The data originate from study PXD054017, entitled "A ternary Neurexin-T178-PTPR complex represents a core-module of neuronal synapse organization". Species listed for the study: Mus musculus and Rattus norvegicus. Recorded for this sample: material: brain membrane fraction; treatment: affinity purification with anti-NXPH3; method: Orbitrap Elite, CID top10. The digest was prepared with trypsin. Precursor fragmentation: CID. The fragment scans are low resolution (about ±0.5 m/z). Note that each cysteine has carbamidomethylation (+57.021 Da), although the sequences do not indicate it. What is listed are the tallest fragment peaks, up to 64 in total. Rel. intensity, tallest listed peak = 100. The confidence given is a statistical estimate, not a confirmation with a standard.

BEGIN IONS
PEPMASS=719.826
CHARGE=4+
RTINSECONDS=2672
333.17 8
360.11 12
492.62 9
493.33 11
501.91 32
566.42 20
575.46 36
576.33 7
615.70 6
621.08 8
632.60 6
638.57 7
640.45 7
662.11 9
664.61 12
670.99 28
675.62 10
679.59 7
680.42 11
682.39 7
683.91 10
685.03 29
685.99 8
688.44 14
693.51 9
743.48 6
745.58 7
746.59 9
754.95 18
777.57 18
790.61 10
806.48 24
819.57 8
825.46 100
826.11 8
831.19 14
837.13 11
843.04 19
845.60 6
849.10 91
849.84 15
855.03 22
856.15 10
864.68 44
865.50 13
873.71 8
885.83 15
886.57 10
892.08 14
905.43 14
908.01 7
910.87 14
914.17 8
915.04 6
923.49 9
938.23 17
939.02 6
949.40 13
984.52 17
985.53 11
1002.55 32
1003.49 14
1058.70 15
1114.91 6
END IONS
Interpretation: M(+15.99)GQAGSTIS(-18.01)NSHAQPFDFPDDSQNAKK
Match probability: 0.25
Lower-ranked matches: M(+15.99)GQAGSTISNS(-18.01)HAQPFDFPDDSQNAKK, probability 0.20; M(+15.99)GQAGS(-18.01)TISNSHAQPFDFPDDSQNAKK, probability 0.15; M(+15.99)GQAGST(-18.01)ISNSHAQPFDFPDDSQNAKK, probability 0.15
Neutral mass: 2875.275 Da
Peak labels for the first candidate:
b3	333.17
y9^2	501.91
y10^2	575.46
y16^3	615.70
b14^2	685.03
y20^3	743.48
y13^2	754.95
y23^3	825.46
b9	831.19
y15-18^2	845.60
y24^3	849.10
b17^2	864.68
y8	905.43
b26^3 or y26^3	910.87
b18^2	938.23
y9-18	984.52
y9-18+i	985.53
y9	1002.55
y9+i	1003.49
y20^2	1114.91